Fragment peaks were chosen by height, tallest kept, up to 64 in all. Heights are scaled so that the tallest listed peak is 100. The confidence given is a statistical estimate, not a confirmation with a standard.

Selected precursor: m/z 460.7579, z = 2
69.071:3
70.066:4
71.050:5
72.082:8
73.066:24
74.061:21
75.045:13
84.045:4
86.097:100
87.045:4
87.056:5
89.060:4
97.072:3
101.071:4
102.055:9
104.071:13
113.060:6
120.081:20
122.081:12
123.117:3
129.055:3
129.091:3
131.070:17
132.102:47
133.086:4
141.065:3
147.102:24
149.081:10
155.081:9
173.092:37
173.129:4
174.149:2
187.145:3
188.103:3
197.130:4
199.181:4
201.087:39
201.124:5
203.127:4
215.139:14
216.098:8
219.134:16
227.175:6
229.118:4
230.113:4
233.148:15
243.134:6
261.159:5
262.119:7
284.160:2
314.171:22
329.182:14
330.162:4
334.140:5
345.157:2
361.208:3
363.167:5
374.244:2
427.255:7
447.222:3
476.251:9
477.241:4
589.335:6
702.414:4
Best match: AELLFNTI (98%)
Modifications: none | Elemental formula: C43H69N9O13 | Monoisotopic mass: 919.5015 Da | Precursor error: -0.3 ppm | Share of listed intensity explained: 64% | Protein: Actin-related protein 2 (ACTR2, P61160) | Position in protein: 279-286 | Neutral mass: 919.501 Da | Stretches of unproven order: A1-E2, F5-N6
Peak annotations:
74.061 → immonium T
84.045 → immonium E-H2O
86.097 → immonium L/I
87.056 → immonium N
102.055 → immonium E
120.081 → immonium F
132.102 → y1
173.092 → a2
188.103 → internal NT-CO
199.181 → internal LL-CO
201.087 → b2
215.139 → y2-H2O
216.098 → internal NT
227.175 → internal LL
233.148 → y2
243.134 → internal EL
261.159 → internal LF
262.119 → internal FN
314.171 → b3
329.182 → y3-H2O
330.162 → y3-NH3
345.157 → internal FNT-H2O
363.167 → internal FNT
374.244 → internal LLF
427.255 → b4
476.251 → y4-H2O
589.335 → y5-H2O
702.414 → y6-H2O

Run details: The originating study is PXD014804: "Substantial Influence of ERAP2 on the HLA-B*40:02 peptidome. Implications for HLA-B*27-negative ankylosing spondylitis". The sample is from Homo sapiens. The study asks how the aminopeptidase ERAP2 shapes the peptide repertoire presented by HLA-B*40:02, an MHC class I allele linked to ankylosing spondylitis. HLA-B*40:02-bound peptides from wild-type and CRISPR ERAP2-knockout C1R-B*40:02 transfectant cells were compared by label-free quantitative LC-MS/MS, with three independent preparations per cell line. No protease was used to prepare these peptides. Recorded with HCD fragmentation (instrument: Q Exactive).